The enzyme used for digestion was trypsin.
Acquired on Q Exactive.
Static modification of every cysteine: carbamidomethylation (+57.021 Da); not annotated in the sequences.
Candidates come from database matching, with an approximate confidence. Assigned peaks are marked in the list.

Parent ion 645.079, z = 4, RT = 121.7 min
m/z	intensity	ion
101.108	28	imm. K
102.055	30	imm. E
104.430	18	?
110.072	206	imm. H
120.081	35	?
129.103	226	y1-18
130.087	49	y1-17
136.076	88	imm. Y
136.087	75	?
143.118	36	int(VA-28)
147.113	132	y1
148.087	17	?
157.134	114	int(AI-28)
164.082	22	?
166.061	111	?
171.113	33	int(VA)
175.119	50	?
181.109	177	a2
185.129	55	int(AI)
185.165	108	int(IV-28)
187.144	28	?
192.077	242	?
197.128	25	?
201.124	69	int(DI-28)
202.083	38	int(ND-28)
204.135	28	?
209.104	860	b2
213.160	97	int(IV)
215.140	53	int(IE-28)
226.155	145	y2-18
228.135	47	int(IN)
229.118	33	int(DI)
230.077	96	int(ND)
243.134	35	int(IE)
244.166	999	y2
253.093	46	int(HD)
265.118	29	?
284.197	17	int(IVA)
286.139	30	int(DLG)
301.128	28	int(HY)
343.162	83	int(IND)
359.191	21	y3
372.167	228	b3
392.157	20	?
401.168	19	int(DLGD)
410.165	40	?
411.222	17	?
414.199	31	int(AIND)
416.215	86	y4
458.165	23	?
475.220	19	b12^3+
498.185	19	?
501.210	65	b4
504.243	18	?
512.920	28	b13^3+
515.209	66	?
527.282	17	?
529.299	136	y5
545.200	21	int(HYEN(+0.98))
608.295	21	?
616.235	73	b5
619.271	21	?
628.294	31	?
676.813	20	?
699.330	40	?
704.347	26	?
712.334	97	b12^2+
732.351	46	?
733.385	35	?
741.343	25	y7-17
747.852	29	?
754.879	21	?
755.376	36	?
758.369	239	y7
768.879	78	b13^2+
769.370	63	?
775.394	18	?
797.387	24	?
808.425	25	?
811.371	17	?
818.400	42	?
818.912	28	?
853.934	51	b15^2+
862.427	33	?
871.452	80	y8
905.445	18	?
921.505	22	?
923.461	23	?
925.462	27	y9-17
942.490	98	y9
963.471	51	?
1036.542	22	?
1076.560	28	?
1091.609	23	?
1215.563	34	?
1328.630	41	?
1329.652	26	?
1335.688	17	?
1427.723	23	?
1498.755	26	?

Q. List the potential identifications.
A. AHYEN(+0.98)GKKHDIEIVAINDLGDPK (prob. 0.98)